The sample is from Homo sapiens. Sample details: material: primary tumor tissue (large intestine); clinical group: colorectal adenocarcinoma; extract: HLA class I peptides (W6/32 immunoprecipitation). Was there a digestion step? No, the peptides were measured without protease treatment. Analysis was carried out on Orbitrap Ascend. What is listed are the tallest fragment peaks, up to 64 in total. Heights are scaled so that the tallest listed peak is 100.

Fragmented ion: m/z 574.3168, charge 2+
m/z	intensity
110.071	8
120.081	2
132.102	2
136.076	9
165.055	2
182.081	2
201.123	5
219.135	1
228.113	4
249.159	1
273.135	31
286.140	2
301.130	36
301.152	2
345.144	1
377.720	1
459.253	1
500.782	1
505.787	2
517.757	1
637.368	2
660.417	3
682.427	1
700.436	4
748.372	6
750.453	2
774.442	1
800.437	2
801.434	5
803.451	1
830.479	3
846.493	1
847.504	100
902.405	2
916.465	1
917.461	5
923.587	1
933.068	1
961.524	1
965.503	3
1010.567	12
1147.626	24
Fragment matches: immonium H = 110.071; immonium F = 120.081; immonium Y = 136.076; a2 = 273.135; b2 = 301.130; y8++ = 505.787; y5 = 637.368; internal-PLTTLR = 682.427; y6 = 750.453; y7-NH3 = 830.479; y7 = 847.504; y8 = 1010.567; prec = 1147.626
First choice: HYPLTTLRF
Conf.: confident, 98%
Elemental formula: C55H82N14O13 | Mass error: +0.4 ppm | Bonds covered: 4 of 8 | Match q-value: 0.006 | Taxon: Homo sapiens | Observed mass: 1146.619 Da | Residues the ladder does not order: T5-F9